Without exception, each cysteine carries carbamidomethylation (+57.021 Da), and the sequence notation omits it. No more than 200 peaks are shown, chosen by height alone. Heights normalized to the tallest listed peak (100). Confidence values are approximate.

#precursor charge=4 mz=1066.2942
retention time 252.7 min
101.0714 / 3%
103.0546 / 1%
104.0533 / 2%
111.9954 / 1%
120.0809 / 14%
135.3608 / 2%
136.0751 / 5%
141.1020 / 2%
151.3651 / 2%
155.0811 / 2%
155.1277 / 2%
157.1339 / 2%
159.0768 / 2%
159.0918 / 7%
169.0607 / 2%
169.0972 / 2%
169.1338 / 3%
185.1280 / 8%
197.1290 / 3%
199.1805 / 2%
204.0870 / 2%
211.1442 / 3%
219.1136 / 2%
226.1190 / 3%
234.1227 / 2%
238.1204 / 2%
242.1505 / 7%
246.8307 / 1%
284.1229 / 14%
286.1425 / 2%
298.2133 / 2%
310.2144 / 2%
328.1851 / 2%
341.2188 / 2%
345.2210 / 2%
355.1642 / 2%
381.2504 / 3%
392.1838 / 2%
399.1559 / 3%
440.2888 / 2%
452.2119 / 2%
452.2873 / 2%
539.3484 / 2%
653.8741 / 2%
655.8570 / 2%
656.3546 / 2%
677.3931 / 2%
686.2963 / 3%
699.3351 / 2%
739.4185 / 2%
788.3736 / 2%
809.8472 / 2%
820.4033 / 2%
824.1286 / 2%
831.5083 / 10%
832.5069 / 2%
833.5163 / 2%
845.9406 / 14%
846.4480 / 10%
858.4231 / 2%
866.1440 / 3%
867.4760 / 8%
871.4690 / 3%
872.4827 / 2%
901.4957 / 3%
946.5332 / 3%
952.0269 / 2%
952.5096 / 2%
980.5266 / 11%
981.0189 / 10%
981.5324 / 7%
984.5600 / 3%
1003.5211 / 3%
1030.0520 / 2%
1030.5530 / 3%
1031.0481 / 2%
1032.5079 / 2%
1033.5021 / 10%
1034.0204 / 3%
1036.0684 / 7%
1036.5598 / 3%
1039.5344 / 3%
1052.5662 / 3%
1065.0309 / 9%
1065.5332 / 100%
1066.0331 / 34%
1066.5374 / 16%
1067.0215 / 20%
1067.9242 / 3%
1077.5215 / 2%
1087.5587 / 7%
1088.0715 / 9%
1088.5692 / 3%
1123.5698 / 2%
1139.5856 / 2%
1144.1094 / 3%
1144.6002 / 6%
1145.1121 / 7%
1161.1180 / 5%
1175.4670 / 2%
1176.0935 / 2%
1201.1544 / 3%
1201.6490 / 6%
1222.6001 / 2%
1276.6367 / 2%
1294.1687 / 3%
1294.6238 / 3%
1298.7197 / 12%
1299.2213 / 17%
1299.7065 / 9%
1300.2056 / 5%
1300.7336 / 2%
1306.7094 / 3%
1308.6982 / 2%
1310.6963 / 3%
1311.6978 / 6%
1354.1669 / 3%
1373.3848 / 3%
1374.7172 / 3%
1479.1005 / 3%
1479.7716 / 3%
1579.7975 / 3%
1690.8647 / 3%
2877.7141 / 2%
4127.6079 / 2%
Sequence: ALYTACGGMNPQECLPVILDVGTENEELLKDPLYIGLR
Estimated confidence: fairly high
Alternative assignments: none close
PTMs: only the fixed ones; Cleavages seen: 11 of 37; Protein match: NADP-dependent malic enzyme (ME1, P48163); Location: 175-212; Species: Homo sapiens; Precursor neutral mass: 4261.148 Da
Assignments: immonium Q (101.07) | immonium M (104.05) | immonium Y (136.08) | a2 (157.13) | b2 (185.13) | internal LPV (310.21) | internal LDV (328.19) | y3 (345.22) | y7 (831.51) | y7 iso1 (832.51) | y7 iso2 (833.52) | y23(3+) (866.14) | y15(2+) (901.50) | y8 (946.53) | y16(2+) (952.03) | y17(2+) (980.53) | y18(2+) (1030.05) | y18(2+) iso1 (1030.55) | y18(2+) iso2 (1031.05) | y19(2+) (1087.56) | y20(2+) (1144.11) | y23(2+) (1298.72) | y23(2+) iso1 (1299.22)

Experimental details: Sample source (organism): Homo sapiens. The technique used to fragment the peptides was HCD.